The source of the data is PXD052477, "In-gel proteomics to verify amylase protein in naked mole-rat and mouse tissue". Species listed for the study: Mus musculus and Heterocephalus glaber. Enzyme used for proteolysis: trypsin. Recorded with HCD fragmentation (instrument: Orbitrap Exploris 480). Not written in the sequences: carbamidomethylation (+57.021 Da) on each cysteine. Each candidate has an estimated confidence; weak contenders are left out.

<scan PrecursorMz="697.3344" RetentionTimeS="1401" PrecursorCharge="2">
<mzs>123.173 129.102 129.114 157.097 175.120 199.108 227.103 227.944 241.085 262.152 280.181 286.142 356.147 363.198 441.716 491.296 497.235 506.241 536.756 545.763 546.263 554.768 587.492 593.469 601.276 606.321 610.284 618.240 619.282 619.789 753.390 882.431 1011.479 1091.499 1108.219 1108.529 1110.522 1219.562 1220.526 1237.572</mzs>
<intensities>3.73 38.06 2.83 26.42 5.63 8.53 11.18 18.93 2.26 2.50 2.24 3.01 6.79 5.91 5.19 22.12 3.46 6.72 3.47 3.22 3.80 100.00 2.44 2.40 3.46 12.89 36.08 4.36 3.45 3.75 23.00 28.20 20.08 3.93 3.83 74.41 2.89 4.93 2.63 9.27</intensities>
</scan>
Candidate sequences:
* GVEPEEFDKTSR: secure, 99%
Modifications: none | Molecular formula: C59H92N16O23 | Calculated monoisotopic mass: 1392.6521 Da | Error: +1.5 ppm | Matched intensity: 92% | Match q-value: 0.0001 | Precursor neutral mass: 1392.654 Da
Labelled peaks: 175.120 y1 | 262.152 y2 | 363.198 y3 | 491.296 y4 | 606.321 y5 | 753.390 y6 | 882.431 y7 | 441.716 y7(2+) | 1011.479 y8 | 506.241 y8(2+) | 1108.529 y9 | 554.768 y9(2+) | 1237.572 y10 | 619.282 y10(2+) | 157.097 b2 | 286.142 b3 | 1219.562 b11 | 610.284 b11(2+) | 497.235 y8-H2O(2+) | 1091.499 y9-NH3 | 545.763 y9-H2O(2+) | 546.263 y9-NH3(2+) | 1220.526 y10-NH3 | 601.276 b11-H2O(2+) | 129.102 a2 | 199.108 int(EP-CO) | 227.103 int(EP) | 356.147 int(EPE) | 618.240 int(PEEFD) | 129.114 imm R | 619.789 y10(2+)+i